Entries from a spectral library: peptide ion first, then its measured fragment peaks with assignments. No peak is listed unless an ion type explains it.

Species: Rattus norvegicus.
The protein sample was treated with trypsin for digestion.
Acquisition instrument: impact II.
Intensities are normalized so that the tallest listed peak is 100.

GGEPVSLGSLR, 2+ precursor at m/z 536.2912
| 226.08 | 7 | "b3-H2O",
| 244.09 | 7 | "b3",
| 284.16 | 12 | "int. PVS",
| 341.14 | 8 | "b4",
| 375.23 | 5 | "y3",
| 432.25 | 15 | "y4",
| 545.34 | 11 | "y5",
| 632.37 | 100 | "y6",
| 731.45 | 45 | "y7",
| 811.47 | 6 | "y8-NH3",
| 828.49 | 89 | "y8"
Match probability: 0.99

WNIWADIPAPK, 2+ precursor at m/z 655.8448
| 159.09 | 27 | "imm(W)",
| 211.14 | 6 | "int. IP",
| 244.17 | 54 | "y2",
| 284.10 | 24 | "b2-NH3",
| 300.16 | 11 | "int. ADI",
| 300.17 | 12 | "int. IW",
| 301.13 | 76 | "b2",
| 315.21 | 12 | "y3",
| 397.19 | 13 | "b3-NH3",
| 412.25 | 100 | "y4",
| 414.21 | 31 | "b3",
| 485.25 | 5 | "int. NIWA",
| 525.34 | 22 | "y5",
| 583.27 | 11 | "b4-NH3",
| 600.30 | 19 | "b4",
| 640.36 | 28 | "y6",
| 711.40 | 70 | "y7",
| 897.48 | 96 | "y8",
| 1010.56 | 25 | "y9",
| 1124.61 | 22 | "y10"
Match probability: 0.99